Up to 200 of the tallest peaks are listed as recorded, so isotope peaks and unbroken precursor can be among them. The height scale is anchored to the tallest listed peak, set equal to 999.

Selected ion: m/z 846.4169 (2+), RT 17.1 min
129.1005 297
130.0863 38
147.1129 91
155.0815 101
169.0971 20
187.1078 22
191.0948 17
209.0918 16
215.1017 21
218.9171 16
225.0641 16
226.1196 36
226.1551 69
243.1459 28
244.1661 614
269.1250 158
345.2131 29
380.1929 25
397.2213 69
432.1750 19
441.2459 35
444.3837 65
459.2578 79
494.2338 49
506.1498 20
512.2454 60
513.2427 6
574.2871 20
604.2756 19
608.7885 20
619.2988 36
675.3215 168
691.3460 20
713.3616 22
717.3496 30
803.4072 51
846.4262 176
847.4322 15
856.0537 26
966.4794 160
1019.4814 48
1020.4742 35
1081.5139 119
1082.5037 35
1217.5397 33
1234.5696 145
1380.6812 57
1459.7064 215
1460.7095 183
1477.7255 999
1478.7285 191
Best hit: VDPGNKDYKTDNTPK (prob. 99%)
Modifications: none; Theoretical neutral mass: 1690.8162 Da; Explained intensity: 80%; Backbone bonds with an ion: 10 of 14; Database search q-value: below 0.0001; Residues the ladder does not order: V1-D2, G4-K6, Y8-K9
Fragment matches: y1 +K = 147.1129, y2 +P = 244.1661, y3 +T = 345.2131, y4 +N = 459.2578, y5 +D = 574.2871, y6 +T = 675.3215, y8 +YK = 966.4794, y9 +D = 1081.5139, y12 +GNK = 1380.6812, y13 +P = 1477.7255, b2 +VD = 215.1017, y1-H2O = 129.1005, y1-NH3 = 130.0863, y2-H2O = 226.1551, y4-H2O = 441.2459, y13-H2O = 1459.7064, b11-NH3(2+) = 608.7885, a2 = 187.1078, int PG = 155.0815, int NK = 243.1459, int PGN = 269.1250, int PGNK = 397.2213, int TDNT = 432.1750, int PGNKD = 512.2454, y13-H2O+i = 1460.7095, y13+i = 1478.7285

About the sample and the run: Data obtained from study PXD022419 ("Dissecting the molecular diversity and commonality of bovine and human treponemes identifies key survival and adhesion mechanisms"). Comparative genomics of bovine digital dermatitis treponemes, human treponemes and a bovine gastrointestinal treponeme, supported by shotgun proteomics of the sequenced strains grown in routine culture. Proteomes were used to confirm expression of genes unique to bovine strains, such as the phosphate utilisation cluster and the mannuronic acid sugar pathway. Conditions of this sample: material: cell pellet. Enzyme used for proteolysis: trypsin. MS/MS acquired on Q Exactive.